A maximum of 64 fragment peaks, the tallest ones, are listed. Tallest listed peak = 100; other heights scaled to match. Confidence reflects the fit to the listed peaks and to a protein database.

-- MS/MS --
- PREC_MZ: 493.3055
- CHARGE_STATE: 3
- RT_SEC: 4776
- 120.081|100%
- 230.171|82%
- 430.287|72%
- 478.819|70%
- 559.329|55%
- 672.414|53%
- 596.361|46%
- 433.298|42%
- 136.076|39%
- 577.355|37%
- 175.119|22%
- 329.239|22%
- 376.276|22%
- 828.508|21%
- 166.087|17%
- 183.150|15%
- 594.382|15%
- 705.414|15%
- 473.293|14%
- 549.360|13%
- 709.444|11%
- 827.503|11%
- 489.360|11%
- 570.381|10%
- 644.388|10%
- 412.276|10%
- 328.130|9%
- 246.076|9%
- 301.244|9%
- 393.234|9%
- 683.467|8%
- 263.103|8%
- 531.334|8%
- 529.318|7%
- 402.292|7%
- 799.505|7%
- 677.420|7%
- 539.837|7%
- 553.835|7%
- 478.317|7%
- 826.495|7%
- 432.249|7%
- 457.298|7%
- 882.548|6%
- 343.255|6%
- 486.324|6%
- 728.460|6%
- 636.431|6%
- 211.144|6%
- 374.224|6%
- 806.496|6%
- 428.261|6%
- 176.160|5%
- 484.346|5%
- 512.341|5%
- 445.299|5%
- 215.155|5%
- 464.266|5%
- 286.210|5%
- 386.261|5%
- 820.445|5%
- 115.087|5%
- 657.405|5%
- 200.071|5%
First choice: (+229.16)-SLELPLYGK(+229.16) (high, 99%)
PTMs: a TMT 6/10/11-plex tag on the N-terminus and a TMT 6/10/11-plex tag on K9 | Formula: C64[13C]8H118N12[15N]2O18 | Calculated monoisotopic mass: 1476.8958 Da | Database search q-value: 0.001 | Observed mass: 1476.895 Da
Fragment annotation:
376.276: y1
433.298: y2
596.361: y3
709.444: y4
806.496: y5
430.287: b2
559.329: b3
672.414: b4
882.548: b6
412.276: b2-H2O
402.292: a2
531.334: a3
136.076: imm. Y
230.171: intact tag

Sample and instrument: The sample originates from Synechococcus elongatus PCC 7942 = FACHB-805. Sample conditions: strain: PCC 7942; time: dusk; extract: insoluble pellet fraction. For digestion, trypsin was used. The peptide ions were fragmented by HCD; the mass spectrometer was Orbitrap Fusion Lumos.